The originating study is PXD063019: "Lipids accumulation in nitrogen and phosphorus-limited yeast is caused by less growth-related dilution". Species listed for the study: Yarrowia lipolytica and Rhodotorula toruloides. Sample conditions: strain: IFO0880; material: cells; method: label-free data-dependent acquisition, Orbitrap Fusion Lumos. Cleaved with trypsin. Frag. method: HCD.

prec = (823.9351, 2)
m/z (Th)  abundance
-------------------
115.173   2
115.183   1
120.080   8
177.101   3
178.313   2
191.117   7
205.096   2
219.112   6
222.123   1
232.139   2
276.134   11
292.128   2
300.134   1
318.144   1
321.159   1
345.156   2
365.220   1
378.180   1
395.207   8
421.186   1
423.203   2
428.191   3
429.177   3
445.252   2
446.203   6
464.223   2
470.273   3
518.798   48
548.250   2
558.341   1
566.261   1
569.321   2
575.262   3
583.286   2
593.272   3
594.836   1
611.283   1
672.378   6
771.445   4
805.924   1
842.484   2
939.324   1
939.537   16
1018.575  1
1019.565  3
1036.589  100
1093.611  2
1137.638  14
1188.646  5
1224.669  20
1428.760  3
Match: AFGFSTPPAVNINVGR, 0.99
Modified residues: none
Elemental formula: C75H115N21O21
Intensity explained: 86%
Bonds covered: 12 of 15
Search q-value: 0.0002
Observed mass: 1645.856 Da
Order not shown by the fragments: A1-F2, N13-V14, G15-R16
Fragment ions: 232.14 -> y2, 445.25 -> y4, 558.34 -> y5, 672.38 -> y6, 771.45 -> y7, 842.48 -> y8, 939.54 -> y9, 470.27 -> y9++, 1036.59 -> y10, 518.80 -> y10++, 1137.64 -> y11, 569.32 -> y11++, 1224.67 -> y12, 1428.76 -> y14, 219.11 -> b2, 276.13 -> b3, 423.20 -> b4, 611.28 -> b6, 1019.57 -> y10-NH3, 593.27 -> b6-H2O, 191.12 -> a2, 395.21 -> a4, 583.29 -> a6, 177.10 -> FG-CO internal, 205.10 -> FG internal, 292.13 -> GFS internal, 365.22 -> PPAV internal, 120.08 -> immonium F